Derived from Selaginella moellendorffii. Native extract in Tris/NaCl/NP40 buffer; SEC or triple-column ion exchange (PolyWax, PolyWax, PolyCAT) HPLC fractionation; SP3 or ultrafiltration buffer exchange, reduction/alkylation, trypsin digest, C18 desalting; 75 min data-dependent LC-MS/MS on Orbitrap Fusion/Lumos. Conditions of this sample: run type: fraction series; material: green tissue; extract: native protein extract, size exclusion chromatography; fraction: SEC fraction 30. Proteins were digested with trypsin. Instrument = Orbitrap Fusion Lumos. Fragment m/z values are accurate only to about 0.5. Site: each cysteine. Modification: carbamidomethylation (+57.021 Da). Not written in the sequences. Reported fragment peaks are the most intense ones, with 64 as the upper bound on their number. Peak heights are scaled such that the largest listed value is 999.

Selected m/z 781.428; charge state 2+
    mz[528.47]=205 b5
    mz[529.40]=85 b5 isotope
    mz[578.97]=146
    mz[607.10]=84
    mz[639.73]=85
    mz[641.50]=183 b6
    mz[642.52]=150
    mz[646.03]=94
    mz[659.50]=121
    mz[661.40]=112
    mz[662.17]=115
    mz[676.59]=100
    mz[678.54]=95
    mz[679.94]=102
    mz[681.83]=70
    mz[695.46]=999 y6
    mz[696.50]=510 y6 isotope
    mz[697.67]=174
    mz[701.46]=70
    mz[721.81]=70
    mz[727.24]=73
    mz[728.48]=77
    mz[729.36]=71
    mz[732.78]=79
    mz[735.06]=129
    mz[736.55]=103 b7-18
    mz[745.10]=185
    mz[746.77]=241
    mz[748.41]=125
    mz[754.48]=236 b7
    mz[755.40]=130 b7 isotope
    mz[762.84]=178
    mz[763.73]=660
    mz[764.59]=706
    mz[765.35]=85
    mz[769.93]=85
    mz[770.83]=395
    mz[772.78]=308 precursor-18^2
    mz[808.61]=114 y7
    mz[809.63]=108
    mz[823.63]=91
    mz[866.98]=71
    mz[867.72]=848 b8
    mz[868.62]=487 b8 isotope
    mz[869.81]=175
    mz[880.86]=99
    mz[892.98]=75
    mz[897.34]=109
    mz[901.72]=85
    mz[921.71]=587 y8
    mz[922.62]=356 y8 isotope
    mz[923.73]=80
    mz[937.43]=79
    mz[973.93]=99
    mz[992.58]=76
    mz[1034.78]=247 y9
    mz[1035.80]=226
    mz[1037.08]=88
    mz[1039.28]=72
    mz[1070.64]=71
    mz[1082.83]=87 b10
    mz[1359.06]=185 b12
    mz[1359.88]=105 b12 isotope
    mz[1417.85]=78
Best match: EDIAVILISQYIAN
Assignment confidence: 0.35
Close rivals: other [0.65]
Precursor neutral mass: 1560.841 Da